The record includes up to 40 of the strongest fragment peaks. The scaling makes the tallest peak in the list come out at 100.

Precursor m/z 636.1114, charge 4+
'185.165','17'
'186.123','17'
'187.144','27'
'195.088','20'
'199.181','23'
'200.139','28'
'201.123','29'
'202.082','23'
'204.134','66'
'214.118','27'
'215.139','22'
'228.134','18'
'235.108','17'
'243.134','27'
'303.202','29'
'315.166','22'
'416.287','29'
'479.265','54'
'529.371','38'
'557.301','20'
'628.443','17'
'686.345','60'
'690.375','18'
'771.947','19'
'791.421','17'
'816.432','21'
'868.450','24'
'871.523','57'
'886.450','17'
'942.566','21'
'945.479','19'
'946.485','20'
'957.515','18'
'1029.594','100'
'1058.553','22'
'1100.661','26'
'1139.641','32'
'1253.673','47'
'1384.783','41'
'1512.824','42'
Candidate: no reliable match

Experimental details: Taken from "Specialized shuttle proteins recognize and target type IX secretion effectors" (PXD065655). The sample analysed here came from Flavobacterium johnsoniae. Experimental condition: strain: CJ1827 (streptomycin-resistant derivative of ATCC 17061); material: cell lysate; medium: Casitone Yeast Extract (CYE); extract: anti-GFP co-immunoprecipitation after DSSO cross-linking. Proteolytic enzyme: trypsin. The instrument used was Q Exactive Plus. The software merged each recognised isotope cluster into one peak at charge 1.